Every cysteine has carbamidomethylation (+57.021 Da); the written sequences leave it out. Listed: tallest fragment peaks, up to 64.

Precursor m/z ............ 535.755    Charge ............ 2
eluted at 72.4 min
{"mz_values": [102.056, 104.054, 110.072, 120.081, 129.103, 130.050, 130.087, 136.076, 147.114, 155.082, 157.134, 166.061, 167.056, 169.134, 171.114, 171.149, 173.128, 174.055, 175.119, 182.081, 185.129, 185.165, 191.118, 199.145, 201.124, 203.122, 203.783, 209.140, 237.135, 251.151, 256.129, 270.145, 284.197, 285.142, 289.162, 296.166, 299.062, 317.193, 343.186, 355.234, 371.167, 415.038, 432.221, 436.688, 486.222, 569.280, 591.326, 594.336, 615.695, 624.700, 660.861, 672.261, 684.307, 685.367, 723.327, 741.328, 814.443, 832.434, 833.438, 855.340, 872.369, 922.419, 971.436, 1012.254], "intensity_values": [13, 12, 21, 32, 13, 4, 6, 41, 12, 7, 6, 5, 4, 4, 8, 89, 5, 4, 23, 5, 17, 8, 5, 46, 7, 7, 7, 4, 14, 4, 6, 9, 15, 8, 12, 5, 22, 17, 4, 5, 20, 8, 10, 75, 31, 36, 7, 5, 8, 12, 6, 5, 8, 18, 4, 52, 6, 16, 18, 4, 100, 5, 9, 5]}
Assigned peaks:
- y1, 175.119
- y3, 317.193
- y4, 432.221
- y5, 569.280
- y5²⁺, 285.142
- y6, 684.307
- y7, 741.328
- y7²⁺, 371.167
- y8, 872.369
- y8²⁺, 436.688
- y9, 971.436
- y9²⁺, 486.222
- b2, 199.145
- y8-NH3, 855.340
- a2, 171.149
- imm(M), 104.054
- imm(H), 110.072
Possible peptides: {"VVMGDHDAAR": "99%"}
Elemental formula: C43H71N15O15S | Protein: Myomesin-3 (MYOM3, Q5VTT5) | Residues: 465-474 | Taxon: Homo sapiens | Measured neutral mass: 1069.495 Da | Termini: one end was not made by the enzyme | Order not fixed by the main ion series: none

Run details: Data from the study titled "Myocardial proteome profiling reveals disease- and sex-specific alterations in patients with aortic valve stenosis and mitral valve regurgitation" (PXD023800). This one is from Homo sapiens. Sample conditions: run type: pooled QC; method: Q Exactive HF-X, label-free data-dependent acquisition, unfractionated. Protease used: trypsin. The peptide ions were fragmented by HCD.